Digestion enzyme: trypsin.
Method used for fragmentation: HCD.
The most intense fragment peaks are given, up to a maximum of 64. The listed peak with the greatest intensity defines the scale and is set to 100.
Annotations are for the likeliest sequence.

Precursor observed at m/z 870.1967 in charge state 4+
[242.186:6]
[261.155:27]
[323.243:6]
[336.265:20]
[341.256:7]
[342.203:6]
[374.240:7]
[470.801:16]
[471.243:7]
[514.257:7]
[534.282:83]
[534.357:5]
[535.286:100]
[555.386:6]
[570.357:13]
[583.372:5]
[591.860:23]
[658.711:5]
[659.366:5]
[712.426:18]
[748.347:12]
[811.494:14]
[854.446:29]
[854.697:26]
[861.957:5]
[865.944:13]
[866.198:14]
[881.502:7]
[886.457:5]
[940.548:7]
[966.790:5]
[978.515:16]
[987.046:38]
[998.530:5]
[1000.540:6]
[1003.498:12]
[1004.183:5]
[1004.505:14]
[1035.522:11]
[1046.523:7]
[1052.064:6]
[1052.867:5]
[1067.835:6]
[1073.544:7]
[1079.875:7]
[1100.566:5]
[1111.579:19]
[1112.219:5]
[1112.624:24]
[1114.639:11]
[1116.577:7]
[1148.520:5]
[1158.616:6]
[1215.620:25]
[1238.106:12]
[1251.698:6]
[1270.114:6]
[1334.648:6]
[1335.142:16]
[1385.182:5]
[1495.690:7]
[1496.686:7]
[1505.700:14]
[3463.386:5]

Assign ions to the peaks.
261.155	y2
374.240	y3
570.357	y5
470.801	y8 2+
591.860	y10 2+
881.502	y15 2+
987.046	y17 2+
1003.498	y25 3+
1046.523	y26 3+
242.186	b2
341.256	b3
583.372	b5
712.426	b6
811.494	b7
940.548	b8
1100.566	b9
1505.700	b12
1148.520	b19 2+
1035.522	b26 3+
978.515	y17-NH3 2+
323.243	b3-H2O
555.386	a5
865.944	p-NH3 4+
342.203	int(LVE)
471.243	int(VELE)
866.198	p-NH3 4+ isotope

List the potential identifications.
1. KLVELEVEC(cam)M(ox)EEPNHLDVDLETRIPVINK - 99%

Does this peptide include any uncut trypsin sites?
2, C-terminal to K1 and R23.